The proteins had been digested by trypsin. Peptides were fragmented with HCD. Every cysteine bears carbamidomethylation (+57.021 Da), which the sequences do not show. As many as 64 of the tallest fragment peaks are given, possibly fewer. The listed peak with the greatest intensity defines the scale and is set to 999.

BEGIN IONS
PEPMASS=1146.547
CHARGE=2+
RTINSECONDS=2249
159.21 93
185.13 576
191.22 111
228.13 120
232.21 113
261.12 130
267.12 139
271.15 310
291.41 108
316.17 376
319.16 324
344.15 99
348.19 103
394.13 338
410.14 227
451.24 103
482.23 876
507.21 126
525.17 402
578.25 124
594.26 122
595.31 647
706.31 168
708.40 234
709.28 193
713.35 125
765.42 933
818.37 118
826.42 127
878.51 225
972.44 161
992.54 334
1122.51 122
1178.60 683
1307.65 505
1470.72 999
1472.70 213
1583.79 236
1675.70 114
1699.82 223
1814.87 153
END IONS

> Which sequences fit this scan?
ALMYDDIYEGENIGLIYGDK (confidence 99%)

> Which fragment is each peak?
| m/z | ion |
|---|---|
| 185.13 | b2 |
| 316.17 | b3 |
| 319.16 | y3 |
| 394.13 | YDD internal |
| 410.14 | MYD internal |
| 482.23 | y4 |
| 507.21 | YDDI internal |
| 525.17 | MYDD internal |
| 594.26 | b5 |
| 595.31 | y5 |
| 708.40 | y6 |
| 709.28 | b6 |
| 765.42 | y7 |
| 878.51 | y8 |
| 992.54 | y9 |
| 1178.60 | y11 |
| 1307.65 | y12 |
| 1470.72 | y13 |
| 1583.79 | y14 |